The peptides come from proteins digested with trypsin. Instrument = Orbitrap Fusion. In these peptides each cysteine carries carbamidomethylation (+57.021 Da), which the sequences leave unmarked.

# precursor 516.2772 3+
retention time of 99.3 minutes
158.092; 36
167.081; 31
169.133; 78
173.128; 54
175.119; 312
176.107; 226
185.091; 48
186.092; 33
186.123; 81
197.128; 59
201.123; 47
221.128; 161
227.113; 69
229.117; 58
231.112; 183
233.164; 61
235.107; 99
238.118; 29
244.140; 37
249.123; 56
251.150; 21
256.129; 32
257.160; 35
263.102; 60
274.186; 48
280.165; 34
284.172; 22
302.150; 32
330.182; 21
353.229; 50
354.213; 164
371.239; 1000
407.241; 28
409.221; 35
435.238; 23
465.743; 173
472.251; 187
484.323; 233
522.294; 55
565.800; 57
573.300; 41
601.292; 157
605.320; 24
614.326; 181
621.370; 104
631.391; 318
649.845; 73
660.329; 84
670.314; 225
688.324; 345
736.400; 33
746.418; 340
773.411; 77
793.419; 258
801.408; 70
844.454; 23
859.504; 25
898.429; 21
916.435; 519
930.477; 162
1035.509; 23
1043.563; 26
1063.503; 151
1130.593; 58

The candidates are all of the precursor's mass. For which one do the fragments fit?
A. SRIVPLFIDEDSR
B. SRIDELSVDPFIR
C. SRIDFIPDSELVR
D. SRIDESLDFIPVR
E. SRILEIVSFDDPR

D, that is, SRIDESLDFIPVR. The matched b and y ions number 2 for A, 6 for B, 4 for C, 15 for D and 2 for E.

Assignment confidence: very high
Marked peaks:
- 175.119: y1
- 274.186: y2
- 371.239: y3
- 186.123: y3^2
- 484.323: y4
- 631.391: y5
- 746.418: y6
- 859.504: y7
- 244.140: b2
- 472.251: b4
- 601.292: b5
- 688.324: b6
- 801.408: b7
- 916.435: b8
- 1063.503: b9
- 158.092: y1-17
- 257.160: y2-17
- 353.229: y3-18
- 354.213: y3-17
- 227.113: b2-17
- 670.314: b6-18
- 898.429: b8-18
- 573.300: a5
- 660.329: a6
- 773.411: a7
- 1035.509: a9
- 169.133: internal PV-28
- 173.128: internal SL-28
- 197.128: internal PV
- 201.123: internal SL
- 229.117: internal ID
- 235.107: internal DF-28
- 263.102: internal DF
Probable second peptide in the scan: FTAPSLHGDVLSFR, 3+, precursor 516.27. Ions: b2 249.123, y3 409.221, y5 621.370, y6 736.400, y7 793.419, y8 930.477, y9 1043.563, y10 1130.593